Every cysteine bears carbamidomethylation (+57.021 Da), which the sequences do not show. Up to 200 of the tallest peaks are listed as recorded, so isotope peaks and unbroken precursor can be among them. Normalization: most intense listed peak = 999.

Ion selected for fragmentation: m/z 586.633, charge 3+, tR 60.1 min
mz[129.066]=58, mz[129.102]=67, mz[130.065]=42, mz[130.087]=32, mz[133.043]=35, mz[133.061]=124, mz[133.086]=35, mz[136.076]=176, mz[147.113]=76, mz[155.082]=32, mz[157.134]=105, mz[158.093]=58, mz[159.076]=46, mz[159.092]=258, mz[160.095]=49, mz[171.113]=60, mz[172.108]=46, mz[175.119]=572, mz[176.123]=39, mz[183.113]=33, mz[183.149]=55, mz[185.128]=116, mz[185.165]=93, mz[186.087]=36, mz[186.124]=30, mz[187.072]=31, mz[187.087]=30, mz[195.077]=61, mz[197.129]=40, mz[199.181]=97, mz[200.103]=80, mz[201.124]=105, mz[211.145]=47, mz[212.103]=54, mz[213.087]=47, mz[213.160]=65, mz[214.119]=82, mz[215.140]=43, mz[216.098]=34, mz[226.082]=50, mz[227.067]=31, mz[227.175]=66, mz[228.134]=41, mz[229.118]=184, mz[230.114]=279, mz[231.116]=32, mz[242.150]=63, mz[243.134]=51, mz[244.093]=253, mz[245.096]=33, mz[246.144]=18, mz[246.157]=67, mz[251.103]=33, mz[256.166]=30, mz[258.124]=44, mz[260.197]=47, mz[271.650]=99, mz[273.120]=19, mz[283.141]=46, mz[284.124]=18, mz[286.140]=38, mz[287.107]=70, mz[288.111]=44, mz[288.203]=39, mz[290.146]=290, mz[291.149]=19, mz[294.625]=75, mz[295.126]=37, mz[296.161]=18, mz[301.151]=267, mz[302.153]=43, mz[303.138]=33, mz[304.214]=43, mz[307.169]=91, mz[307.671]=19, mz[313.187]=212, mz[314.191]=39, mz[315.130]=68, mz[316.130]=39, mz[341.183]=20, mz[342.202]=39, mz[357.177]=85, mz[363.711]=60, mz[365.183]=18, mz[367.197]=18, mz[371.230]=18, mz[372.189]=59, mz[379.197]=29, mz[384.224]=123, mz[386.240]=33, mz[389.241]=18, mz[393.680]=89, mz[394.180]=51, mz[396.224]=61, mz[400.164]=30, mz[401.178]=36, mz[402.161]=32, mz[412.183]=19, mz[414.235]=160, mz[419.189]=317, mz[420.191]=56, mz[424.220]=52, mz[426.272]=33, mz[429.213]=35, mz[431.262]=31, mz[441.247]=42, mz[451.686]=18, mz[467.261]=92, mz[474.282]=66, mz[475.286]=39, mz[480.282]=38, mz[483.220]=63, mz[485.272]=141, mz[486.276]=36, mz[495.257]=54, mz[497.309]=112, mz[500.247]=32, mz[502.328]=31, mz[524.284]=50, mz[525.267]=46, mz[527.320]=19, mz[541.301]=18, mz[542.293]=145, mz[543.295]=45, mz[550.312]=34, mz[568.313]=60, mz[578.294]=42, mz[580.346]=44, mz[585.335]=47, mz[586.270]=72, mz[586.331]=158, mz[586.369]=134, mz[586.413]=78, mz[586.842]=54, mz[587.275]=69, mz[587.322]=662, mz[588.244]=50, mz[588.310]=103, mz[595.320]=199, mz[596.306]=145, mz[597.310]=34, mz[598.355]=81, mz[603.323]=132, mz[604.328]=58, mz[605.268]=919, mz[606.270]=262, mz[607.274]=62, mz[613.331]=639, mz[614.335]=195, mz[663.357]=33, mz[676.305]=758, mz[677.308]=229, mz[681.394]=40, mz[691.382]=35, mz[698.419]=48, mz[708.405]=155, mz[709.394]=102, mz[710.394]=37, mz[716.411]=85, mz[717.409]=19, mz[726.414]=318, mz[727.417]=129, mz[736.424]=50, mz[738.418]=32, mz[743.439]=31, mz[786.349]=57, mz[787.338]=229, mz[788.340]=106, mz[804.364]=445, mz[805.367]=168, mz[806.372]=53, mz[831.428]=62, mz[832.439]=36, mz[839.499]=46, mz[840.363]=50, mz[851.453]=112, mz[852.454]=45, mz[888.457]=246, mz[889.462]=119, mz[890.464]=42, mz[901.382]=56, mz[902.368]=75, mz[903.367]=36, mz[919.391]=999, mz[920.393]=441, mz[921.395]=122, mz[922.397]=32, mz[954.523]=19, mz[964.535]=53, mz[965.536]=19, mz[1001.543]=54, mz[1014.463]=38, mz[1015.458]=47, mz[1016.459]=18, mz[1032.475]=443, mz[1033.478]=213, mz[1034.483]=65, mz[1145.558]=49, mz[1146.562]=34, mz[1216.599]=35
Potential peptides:
* TQALQALIDQAWEDR (prob. 0.99)
PTMs: none | Elemental formula: C76H120N22O26 | Calculated monoisotopic mass: 1756.8744 Da | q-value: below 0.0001 | Protein: 2,3,4,5-tetrahydropyridine-2,6-dicarboxylate N-succinyltransferase (dapD, Q0KA05) | Location: 2-16 | Taxon: Cupriavidus necator | Precursor neutral mass: 1756.877 Da
Fragment annotation:
y1: 175.119
y2: 290.146
y3: 419.189
y4: 605.268
y4²⁺: 303.138
y5: 676.305
y6: 804.364
y7: 919.391
y8: 1032.475
y9: 1145.558
y10: 1216.599
b2: 230.114
b3: 301.151
b4: 414.235
b5: 542.293
b6: 613.331
b7: 726.414
b8: 839.499
b9: 954.523
y1-NH3: 158.093
y2-NH3: 273.120
y3-H2O: 401.178
y3-NH3: 402.161
y4-NH3: 588.244
y4-NH3²⁺: 294.625
y6-H2O: 786.349
y6-NH3: 787.338
y6-H2O²⁺: 393.680
y7-H2O: 901.382
y7-NH3: 902.368
y7-NH3²⁺: 451.686
y8-H2O: 1014.463
b2-H2O: 212.103
b2-NH3: 213.087
b3-H2O: 283.141
b3-NH3: 284.124
b4-H2O: 396.224
b5-H2O: 524.284
b5-NH3: 525.267
b6-H2O: 595.320
b6-NH3: 596.306
b7-H2O: 708.405
b7-NH3: 709.394
a4: 386.240
a6: 585.335
a7: 698.419
int(AL-CO): 157.134
int(QA-CO): 172.108
int(AL): 185.128
int(LI-CO): 199.181
int(QA): 200.103
int(ID-CO): 201.124
int(DQ-CO): 216.098
int(LI): 227.175
int(ID): 229.118
int(LQ): 242.150
int(DQ): 244.093
int(AW): 258.124
int(QAL): 313.187
int(DQA): 315.130
int(WE): 316.130
int(LID): 342.202
int(IDQ): 357.177
int(ALQA): 384.224
int(QALQ): 441.247
imm(W): 159.092
imm(W) M+1: 160.095
y1 M+1: 176.123
b2 M+1: 231.116
int(DQ) M+1: 245.096
y2 M+1: 291.149
y4-NH3²⁺ M+1: 295.126
b3 M+1: 302.153
int(QAL) M+1: 314.191
y6-H2O²⁺ M+1: 394.180
y3 M+1: 420.191
b5 M+1: 543.295
b6-NH3 M+1: 597.310
y4 M+1: 606.270
y4 M+2: 607.274
b6 M+1: 614.335
y5 M+1: 677.308
b7-NH3 M+1: 710.394
b7 M+1: 727.417
y6-NH3 M+1: 788.340
y6 M+1: 805.367
y6 M+2: 806.372
y7-NH3 M+1: 903.367
y7 M+1: 920.393
y7 M+2: 921.395
y7 M+3: 922.397
y8-H2O M+1: 1015.458
y8-H2O M+2: 1016.459
y8 M+1: 1033.478
y8 M+2: 1034.483
y9 M+1: 1146.562
Likely interfering peptide: LVVNASTALGDIEWIR, charge 3, m/z 586.33; its peaks: b2 213.160, y2 288.203, b4 426.272, y3 474.282, b5 497.309, y4 603.323, y5 716.411, y7 888.457, y8 1001.543

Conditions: Species of origin: Cupriavidus necator H16. Recorded for this sample: strain: H16 (DSM 428); genome: GCA_000009285.2; material: whole cells; setting: chemostat steady state; medium: minimal medium, ammonium limitation (fructose carbon source); dilution rate: 0.25 per hour. Digest: trypsin. The instrument was Q Exactive HF, and the fragmentation method was HCD.